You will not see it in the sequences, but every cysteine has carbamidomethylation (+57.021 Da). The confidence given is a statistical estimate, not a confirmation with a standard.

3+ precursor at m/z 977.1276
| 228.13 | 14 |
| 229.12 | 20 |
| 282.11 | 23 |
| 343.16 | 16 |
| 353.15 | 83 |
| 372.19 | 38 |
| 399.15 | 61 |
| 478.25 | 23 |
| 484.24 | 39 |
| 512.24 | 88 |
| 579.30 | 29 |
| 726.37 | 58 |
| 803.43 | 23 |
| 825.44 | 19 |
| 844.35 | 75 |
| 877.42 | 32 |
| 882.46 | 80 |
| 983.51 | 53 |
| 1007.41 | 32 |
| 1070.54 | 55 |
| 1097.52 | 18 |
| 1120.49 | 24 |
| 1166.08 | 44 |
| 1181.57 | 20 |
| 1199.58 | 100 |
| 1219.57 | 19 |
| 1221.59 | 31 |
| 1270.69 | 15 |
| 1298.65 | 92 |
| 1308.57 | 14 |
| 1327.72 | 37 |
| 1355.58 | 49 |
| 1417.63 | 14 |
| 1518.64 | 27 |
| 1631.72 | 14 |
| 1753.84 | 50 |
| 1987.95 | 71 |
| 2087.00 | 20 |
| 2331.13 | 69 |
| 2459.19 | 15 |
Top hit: DPSAIPWS(+27.99)ETGADYIVESTGVFTTTEK
ID confidence: 0.40
Next best: DPSAIPWSET(+27.99)GADYIVESTGVFTTTEK (prob. 0.15)
Too few site-determining ions to place the modification firmly.
Peak annotations (top candidate):
ion	m/z
y4	478.25
y5	579.30
y6	726.37
y7	825.44
y8	882.46
y9	983.51
y10	1070.54
y11	1199.58
y12	1298.65
y24+++	877.42
b5	484.24
b13	1355.58
b14	1518.64
b15	1631.72
y11-H2O	1181.57
b3-H2O	282.11
b4-H2O	353.15
internal VE	229.12

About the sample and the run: The analysed material came from Sordaria macrospora. Conditions of this sample: material: mycelium; medium: biomalt maize medium (BMM), liquid; time: 3 days growth; extract: anti-TagRFP-T pulldown, in-gel tryptic digest. Enzyme used for proteolysis: trypsin. MS used: Q Exactive HF. Fragment peaks have been charge-reduced to 1+ wherever their charge could be determined.